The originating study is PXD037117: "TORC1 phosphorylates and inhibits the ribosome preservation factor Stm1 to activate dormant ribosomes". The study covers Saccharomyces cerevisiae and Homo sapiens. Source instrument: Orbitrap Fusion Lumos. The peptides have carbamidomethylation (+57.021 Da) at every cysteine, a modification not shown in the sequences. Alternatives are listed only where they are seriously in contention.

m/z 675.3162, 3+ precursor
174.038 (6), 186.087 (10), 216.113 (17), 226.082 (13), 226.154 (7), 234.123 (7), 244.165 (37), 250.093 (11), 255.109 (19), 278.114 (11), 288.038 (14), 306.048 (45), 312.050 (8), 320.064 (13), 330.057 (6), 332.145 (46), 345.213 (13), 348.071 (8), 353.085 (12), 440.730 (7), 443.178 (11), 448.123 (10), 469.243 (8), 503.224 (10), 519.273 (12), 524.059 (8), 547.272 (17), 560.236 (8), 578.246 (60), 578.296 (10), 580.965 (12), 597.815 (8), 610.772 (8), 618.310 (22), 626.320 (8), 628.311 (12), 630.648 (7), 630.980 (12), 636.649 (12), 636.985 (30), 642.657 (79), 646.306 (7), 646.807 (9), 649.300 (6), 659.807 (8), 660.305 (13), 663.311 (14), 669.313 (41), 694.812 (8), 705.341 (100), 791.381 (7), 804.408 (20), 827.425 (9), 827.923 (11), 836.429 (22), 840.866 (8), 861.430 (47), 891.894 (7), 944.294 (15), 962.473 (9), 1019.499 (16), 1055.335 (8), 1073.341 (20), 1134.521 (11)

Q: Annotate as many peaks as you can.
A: y2 +PK (244.165), y3 +T (345.213), y5 +SD (547.272), y6 +A (618.310), y7 +S (705.341), y8 +V (804.408), y9 +G (861.430), y10 +T (962.473), y11 +G (1019.499), y12 +D (1134.521), y14++ +PS (659.807), y17++ +PKK (836.429), b2 +AN (186.087), b3 +S[+79.9663] (353.085), b9++ (503.224), b12++ +GTG (610.772), b13++ +V (660.305), y2-H2O (226.154), y17-H2O++ (827.425), y17-NH3++ (827.923), b3-H3PO4 (255.109), b14-H2O++ (694.812), b17-H3PO4++ (791.381), precursor-H3PO4+++ (642.657), precursor-H2O+++ (669.313)

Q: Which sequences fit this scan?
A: ANS[+79.9663]PKKPSDGTGVSASDTPK [0.99]

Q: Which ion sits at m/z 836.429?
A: What appears at m/z 836.429 is y17++, namely the last 17 residues (PKKPSDGTGVSASDTPK), charge 2+.

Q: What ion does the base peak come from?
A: Ion y7 is the peak at m/z 705.341: the last 7 residues (SASDTPK), charge 1+.

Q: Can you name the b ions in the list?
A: b2, b3, b9, b12 and b13.